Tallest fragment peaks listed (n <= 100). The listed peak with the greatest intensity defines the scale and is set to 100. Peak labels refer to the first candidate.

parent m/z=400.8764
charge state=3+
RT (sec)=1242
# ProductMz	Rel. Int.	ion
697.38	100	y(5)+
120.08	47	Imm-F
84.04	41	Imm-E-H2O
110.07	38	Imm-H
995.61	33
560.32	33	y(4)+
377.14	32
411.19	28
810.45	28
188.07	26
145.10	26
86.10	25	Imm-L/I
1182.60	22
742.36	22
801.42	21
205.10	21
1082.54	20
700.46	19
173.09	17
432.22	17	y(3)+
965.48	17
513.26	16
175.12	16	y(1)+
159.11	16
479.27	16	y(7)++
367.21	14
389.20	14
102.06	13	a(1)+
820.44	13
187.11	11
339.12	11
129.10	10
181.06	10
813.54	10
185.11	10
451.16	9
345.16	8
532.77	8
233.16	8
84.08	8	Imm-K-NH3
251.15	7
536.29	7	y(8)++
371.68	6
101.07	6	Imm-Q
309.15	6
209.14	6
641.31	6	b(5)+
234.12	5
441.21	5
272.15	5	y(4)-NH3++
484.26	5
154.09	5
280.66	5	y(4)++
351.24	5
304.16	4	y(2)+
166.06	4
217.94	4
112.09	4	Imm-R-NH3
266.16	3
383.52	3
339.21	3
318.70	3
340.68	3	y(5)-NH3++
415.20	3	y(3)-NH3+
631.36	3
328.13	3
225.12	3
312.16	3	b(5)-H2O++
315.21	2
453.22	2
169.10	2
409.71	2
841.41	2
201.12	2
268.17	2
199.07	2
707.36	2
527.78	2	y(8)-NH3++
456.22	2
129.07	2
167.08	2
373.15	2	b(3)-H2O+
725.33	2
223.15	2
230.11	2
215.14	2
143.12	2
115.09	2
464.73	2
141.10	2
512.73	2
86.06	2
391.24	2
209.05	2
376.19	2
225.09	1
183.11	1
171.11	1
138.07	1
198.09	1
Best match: ENFIHKQER (99%)
Chemical formula: C52H81N17O16
Theoretical neutral mass: 1199.6047 Da
Mass error: +2.2 ppm
Matched intensity: 39%
Backbone bonds with an ion: 7 of 8
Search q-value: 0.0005
Source protein: Phosphatidylinositol transfer protein alpha isoform (PITPNA, Q00169)
Location: 210-218
Taxon: Homo sapiens
Measured neutral mass: 1199.607 Da

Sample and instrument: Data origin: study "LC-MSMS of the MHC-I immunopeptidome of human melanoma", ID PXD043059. Taxonomy: Homo sapiens. Experimental condition: extract: MHC class I immunoprecipitated peptides. Prep note: protease digestion skipped. Instrument for these spectra: orbitrap.